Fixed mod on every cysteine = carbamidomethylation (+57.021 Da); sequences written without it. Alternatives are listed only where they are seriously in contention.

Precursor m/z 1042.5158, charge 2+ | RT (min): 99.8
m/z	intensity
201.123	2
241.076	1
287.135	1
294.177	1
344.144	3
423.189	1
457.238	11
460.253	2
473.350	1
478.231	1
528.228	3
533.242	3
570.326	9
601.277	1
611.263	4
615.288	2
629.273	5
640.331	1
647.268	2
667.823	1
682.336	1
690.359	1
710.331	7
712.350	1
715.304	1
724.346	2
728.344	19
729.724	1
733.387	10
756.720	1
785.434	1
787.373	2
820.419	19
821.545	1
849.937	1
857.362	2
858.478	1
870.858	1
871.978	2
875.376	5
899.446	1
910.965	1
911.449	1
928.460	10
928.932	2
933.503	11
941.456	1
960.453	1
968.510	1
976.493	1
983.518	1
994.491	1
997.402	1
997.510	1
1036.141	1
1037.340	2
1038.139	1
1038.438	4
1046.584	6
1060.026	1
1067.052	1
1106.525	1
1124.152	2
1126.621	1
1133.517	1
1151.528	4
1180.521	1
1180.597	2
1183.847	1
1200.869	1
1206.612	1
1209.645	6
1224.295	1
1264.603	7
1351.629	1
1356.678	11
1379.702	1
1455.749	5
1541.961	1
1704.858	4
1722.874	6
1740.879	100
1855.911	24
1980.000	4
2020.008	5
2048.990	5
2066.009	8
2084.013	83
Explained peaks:
294.177 → y2
457.238 → y3
570.326 → y4
733.387 → y5
820.419 → y6
933.503 → y7
1046.584 → y8
1209.645 → y9
1356.678 → y10
1455.749 → y11
1740.879 → y14
1855.911 → y15
928.460 → y15^2+
344.144 → b3
528.228 → b5
629.273 → b6
728.344 → b7
875.376 → b8
1038.438 → b9
1151.528 → b10
1264.603 → b11
1351.629 → b12
1722.874 → y14-H2O
976.493 → y16-NH3^2+
423.189 → b4-H2O
611.263 → b6-H2O
710.331 → b7-H2O
857.362 → b8-H2O
1133.517 → b10-H2O
201.123 → a2
601.277 → a6
2084.013 → prec
Possible identities:
1. DLDPSTVM[Oxidation]YLISYIYFK - 99%
Modified residues: oxidation on M8
Elemental formula: C99H146N18O29S
Calculated mass: 2083.0224 Da
Intensity explained: 80%
Backbone bonds with an ion: 13 of 16
Observed mass: 2083.017 Da

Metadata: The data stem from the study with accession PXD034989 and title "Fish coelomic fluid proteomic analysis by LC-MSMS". Digestion: trypsin. Instrument used: timsTOF Pro.